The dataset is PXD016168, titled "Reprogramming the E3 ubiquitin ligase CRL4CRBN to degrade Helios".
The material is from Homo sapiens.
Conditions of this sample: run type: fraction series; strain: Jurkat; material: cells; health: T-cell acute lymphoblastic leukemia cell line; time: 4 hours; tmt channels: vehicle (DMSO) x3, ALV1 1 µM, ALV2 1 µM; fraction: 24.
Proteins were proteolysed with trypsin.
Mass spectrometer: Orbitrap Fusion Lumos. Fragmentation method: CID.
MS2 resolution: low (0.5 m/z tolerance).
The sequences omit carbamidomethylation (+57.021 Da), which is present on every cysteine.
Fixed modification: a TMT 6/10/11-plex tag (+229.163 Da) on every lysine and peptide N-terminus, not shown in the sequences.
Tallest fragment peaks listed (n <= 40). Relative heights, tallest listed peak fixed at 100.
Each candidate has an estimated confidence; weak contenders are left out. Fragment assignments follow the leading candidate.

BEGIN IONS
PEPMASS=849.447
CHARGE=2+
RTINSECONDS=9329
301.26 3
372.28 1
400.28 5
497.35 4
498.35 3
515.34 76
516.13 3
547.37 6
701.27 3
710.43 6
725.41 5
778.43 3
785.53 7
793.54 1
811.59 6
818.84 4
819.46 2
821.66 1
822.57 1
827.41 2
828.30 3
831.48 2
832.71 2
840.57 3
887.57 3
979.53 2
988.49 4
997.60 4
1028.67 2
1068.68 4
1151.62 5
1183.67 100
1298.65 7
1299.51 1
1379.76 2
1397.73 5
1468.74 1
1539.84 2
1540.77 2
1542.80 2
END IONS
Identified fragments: 1183.67: b8, 515.34: y5, 1298.65: y11, 811.59: b5, 547.37: b3, 710.43: b4, 1151.62: y10, 1397.73: y12, 1068.68: b7, 988.49: y9, 997.60: b6, 497.35: y5-H2O, 840.57: p-H2O++, 701.27: y7, 887.57: y8, 979.53: b6-H2O, 793.54: b5-H2O, 372.28: a2, 1299.51: y11 13C
Candidate sequences:
* AVFYTWADPVGSR (99%)
Modifications: only the fixed ones | Elemental formula: C77[13C]4H117N18[15N]O21 | Cleavages seen: 8 of 12 | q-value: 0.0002 | Species: Homo sapiens | Precursor neutral mass: 1696.879 Da